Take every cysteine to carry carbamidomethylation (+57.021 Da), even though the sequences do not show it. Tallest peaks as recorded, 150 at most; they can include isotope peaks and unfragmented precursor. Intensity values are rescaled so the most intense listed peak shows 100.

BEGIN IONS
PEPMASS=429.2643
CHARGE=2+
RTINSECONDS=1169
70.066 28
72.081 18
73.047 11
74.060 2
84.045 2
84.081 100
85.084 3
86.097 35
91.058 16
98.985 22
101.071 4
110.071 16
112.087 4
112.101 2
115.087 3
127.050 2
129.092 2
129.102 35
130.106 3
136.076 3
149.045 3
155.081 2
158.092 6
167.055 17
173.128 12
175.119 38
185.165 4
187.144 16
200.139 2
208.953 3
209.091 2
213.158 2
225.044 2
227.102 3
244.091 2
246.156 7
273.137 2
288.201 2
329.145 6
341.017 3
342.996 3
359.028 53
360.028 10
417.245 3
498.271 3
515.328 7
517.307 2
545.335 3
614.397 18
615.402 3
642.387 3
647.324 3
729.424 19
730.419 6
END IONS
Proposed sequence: KDVNLIR, very strong, 98%
Mods: none; Precursor error: +1.2 ppm; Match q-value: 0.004; Protein match: Outer membrane lipoprotein-sorting protein (SAMN04488557_3295, A0A1I7NSP5); Location: 203-209; Measured neutral mass: 856.514 Da
Interpreted peaks:
mz,ion
72.081,V immonium
84.081,K-NH3 immonium
85.084,K-NH3 immonium M+1
86.097,L/I immonium
112.087,R-NH3 immonium
158.092,y1-NH3
175.119,y1
227.102,b2-NH3
288.201,y2
329.145,int DVN
515.328,y4
614.397,y5
615.402,y5 M+1
729.424,y6

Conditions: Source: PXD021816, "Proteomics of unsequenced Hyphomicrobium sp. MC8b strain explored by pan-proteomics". The sample was prepared from Hyphomicrobium sp. MC8b. The sample: strain: MC8b; material: cells; medium: mineral minimal medium; time: exponential phase; genome: PRJEB40967. Protease for the digest: trypsin. Note that the instrument was Q Exactive HF.